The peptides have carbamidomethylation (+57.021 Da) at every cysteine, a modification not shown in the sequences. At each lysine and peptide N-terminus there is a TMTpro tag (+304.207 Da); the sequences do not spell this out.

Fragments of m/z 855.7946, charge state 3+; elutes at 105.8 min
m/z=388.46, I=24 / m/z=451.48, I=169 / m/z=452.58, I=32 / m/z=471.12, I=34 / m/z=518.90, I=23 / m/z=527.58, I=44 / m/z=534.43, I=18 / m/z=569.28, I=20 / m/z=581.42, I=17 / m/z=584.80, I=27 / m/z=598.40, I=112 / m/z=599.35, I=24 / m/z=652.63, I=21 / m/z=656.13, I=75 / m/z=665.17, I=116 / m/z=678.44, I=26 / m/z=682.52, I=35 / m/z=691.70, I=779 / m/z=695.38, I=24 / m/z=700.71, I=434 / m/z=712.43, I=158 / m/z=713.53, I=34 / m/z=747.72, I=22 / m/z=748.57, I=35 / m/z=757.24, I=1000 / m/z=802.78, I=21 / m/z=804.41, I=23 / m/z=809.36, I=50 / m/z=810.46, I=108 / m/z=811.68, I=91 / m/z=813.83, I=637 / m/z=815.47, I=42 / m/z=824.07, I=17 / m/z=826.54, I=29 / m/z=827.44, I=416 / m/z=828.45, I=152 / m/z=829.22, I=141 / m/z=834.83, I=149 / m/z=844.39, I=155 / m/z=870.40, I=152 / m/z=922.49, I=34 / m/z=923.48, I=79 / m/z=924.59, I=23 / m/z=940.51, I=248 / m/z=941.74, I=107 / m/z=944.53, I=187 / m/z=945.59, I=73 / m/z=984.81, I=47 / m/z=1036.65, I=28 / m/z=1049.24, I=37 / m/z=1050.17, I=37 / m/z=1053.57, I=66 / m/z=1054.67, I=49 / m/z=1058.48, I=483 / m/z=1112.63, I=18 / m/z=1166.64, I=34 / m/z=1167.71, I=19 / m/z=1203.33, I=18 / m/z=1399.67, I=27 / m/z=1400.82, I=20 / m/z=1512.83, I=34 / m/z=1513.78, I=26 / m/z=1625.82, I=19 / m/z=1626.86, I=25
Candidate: LYAYEPADTALLLDNM(ox)K
How sure: confident
PTMs: oxidation on M16
Formula: C104[13C]14H187N21[15N]4O35S
Monoisotopic mass: 2564.3693 Da
Explained intensity: 83%
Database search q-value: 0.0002
Protein: Anterior gradient protein 2 homolog (AGR2, O95994)
Residues the ladder does not order: L1-Y2, A3-Y4, P6-A7, D8-T9
Interpreted peaks: [(451.48, "y1"), (598.40, "y2"), (712.43, "y3"), (827.44, "y4"), (940.51, "y5"), (1053.57, "y6"), (1166.64, "y7"), (581.42, "b2"), (815.47, "b4"), (944.53, "b5"), (1112.63, "b7"), (665.17, "b9 2+"), (1399.67, "b10"), (700.71, "b10 2+"), (1512.83, "b11"), (757.24, "b11 2+"), (1625.82, "b12"), (813.83, "b12 2+"), (870.40, "b13 2+"), (1058.48, "b16 2+"), (695.38, "y3-NH3"), (809.36, "y4-H2O"), (810.46, "y4-NH3"), (922.49, "y5-H2O"), (923.48, "y5-NH3"), (1036.65, "y6-NH3"), (691.70, "b10-H2O 2+"), (804.41, "b12-H2O 2+"), (1049.24, "b16-H2O 2+"), (452.58, "y1 iso1"), (599.35, "y2 iso1"), (713.53, "y3 iso1"), (828.45, "y4 iso1"), (924.59, "y5-NH3 iso1"), (945.59, "b5 iso1"), (1054.67, "y6 iso1"), (1167.71, "y7 iso1"), (1400.82, "b10 iso1"), (1513.78, "b11 iso1")]

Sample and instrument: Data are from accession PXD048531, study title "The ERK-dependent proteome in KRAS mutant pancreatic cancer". Origin (species): Homo sapiens. Recorded for this sample: material: cultured cells; health: pancreatic ductal adenocarcinoma (KRAS mutant); extract: total peptides (global proteome); multiplexed conditions: SCH772984 1 uM vs vehicle (DMSO), 1 h and 24 h; fraction: 8. Protein digestion was performed with trypsin. Spectra from Orbitrap Fusion Lumos, fragmentation method CID. Low-resolution MS/MS; allow 0.5 m/z on fragment masses.